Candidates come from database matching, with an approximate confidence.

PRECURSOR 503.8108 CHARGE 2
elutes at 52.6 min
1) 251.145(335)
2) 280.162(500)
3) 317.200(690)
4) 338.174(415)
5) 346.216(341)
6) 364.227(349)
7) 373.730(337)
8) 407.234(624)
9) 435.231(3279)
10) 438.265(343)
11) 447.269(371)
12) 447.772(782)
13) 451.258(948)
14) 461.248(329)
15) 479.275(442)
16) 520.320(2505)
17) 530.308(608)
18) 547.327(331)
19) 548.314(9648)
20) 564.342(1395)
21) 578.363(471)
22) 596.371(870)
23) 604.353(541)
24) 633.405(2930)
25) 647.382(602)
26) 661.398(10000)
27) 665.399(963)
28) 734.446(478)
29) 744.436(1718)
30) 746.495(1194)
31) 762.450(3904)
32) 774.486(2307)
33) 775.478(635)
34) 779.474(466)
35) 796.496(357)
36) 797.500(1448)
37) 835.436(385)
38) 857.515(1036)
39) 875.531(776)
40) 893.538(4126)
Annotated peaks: 661.398 [b6], 548.314 [b5], 893.538 [y8], 435.231 [int PSLH], 633.405 [a6], 520.320 [a5], 774.486 [b7], 746.495 [a7], 857.515 [b8-H2O], 451.258 [int SLHL], 596.371 [y5], 875.531 [b8], 775.478 [b7 isotope], 530.308 [b5-H2O], 280.162 [b3-H2O], 578.363 [y5-H2O], 338.174 [int SLH], 447.269 [y8(2+)], 796.496 [y7], 364.227 [int LHL], 438.265 [b8(2+)], 251.145 [int LH]
Possible peptides:
1) LPSLHLITI, very strong
Modifications: none | Chemical formula: C48H83N11O12 | Error: -15.1 ppm | Share of listed intensity explained: 74% | Cleavages seen: 7 of 8 | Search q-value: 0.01 | Protein match: Protocadherin-12 (PCDH12, Q9NPG4) | Neutral mass: 1005.607 Da

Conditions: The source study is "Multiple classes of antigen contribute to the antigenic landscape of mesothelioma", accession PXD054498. Taxonomy: Homo sapiens. Sample details: material: pleural effusion cells; clinical group: epithelioid malignant pleural mesothelioma; extract: HLA class I peptides (W6/32 immunoprecipitation). Keep in mind that nobody digested this sample with a protease before measuring it. Instrument for these spectra: Bruker Daltonics timsTOF series.